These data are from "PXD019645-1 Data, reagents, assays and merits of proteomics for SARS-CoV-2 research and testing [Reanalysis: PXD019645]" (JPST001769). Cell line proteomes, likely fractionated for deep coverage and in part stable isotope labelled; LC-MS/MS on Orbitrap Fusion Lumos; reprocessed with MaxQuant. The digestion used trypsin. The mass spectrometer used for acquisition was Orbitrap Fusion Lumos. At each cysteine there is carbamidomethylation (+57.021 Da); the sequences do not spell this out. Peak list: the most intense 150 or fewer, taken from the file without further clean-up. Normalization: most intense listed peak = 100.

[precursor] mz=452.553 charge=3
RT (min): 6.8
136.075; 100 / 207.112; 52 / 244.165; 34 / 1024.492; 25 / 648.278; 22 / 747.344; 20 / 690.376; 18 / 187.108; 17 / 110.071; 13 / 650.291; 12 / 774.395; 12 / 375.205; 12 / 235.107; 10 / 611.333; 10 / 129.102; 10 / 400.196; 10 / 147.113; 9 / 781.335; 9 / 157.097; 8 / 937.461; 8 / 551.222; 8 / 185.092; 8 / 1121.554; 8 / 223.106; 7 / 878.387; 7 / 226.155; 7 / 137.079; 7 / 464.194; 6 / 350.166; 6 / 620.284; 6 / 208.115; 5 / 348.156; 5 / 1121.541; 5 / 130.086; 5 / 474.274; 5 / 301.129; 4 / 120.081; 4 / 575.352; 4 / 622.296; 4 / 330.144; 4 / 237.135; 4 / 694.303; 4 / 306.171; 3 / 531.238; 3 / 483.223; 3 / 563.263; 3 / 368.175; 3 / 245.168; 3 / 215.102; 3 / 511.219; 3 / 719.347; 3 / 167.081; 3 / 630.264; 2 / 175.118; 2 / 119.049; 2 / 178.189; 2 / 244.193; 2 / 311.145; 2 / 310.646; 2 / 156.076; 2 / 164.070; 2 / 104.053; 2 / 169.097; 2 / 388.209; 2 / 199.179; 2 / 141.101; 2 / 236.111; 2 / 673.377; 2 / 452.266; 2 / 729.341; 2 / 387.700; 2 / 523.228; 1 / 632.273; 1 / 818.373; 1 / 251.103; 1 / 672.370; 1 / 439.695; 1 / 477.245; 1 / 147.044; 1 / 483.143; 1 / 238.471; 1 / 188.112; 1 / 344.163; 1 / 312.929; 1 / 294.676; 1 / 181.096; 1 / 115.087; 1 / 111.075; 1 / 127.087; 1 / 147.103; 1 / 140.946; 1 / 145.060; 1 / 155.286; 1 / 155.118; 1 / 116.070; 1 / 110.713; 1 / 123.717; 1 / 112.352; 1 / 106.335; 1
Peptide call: YAPSYYHVMPK
Probability: 99%
Modifications: none
Chemical formula: C65H90N14O16S
Intensity explained: 74%
Measured neutral mass: 1354.637 Da
Peak assignments:
immonium M: 104.053
immonium H: 110.071
immonium H isotope: 111.075
y1-H2O: 129.102
y1-NH3: 130.086
immonium Y: 136.075
immonium Y isotope: 137.079
internal-AP-CO: 141.101
y1: 147.113
internal-PS-CO: 157.097
internal-PS-H2O: 167.081
internal-AP: 169.097
internal-PS: 185.092
a2: 207.112
a2 isotope: 208.115
internal-SY-CO: 223.106
y2-H2O: 226.155
b2: 235.107
b2 isotope: 236.111
internal-HV: 237.135
y2: 244.165
y2 isotope: 245.168
internal-SY: 251.103
internal-YH: 301.129
y5^2: 306.171
internal-PSY-H2O: 330.144
internal-PSY: 348.156
internal-HVM: 368.175
y3: 375.205
y6^2: 387.700
internal-YHV: 400.196
internal-YYH: 464.194
y4: 474.274
internal-PSYY: 511.219
internal-YHVM: 531.238
internal-SYYH: 551.222
internal-YYHV: 563.263
y5: 611.333
internal-PSYYH: 648.278
internal-PSYYHV: 747.344
y6: 774.395
y7: 937.461
y8: 1024.492
y9: 1121.541